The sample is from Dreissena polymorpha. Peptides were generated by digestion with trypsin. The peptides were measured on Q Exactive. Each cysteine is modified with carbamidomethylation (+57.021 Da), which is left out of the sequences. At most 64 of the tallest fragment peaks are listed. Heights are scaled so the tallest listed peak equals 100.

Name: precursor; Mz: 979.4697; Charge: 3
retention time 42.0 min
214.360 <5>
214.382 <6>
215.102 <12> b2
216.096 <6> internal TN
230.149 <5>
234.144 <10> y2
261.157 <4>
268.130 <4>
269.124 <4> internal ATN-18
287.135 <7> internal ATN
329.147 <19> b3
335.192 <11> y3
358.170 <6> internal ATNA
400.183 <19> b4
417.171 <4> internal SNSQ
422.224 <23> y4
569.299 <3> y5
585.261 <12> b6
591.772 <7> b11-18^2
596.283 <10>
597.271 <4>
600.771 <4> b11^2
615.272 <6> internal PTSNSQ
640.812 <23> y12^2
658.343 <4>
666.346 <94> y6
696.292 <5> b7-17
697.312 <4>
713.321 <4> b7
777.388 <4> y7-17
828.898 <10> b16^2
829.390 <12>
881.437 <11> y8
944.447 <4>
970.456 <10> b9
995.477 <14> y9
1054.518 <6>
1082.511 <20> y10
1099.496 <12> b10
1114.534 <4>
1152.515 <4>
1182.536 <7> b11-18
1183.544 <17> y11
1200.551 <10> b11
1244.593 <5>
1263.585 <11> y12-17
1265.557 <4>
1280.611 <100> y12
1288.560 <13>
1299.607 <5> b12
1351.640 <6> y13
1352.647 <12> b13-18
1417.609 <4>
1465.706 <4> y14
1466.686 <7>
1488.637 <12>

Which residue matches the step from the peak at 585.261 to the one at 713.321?
The step is 128.060; glutamine (Q) has residue mass 128.059 and matches it.

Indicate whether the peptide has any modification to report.
No modifications to list.

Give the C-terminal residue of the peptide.
Residue: lysine (K).

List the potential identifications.
DVNANAQKEETVATNAPTSNSQPFSTSK (confident)

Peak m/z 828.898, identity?
Ion: b16^2. m/z: 828.898. Corresponds to the first 16 residues (DVNANAQKEETVATNA), charge 2+.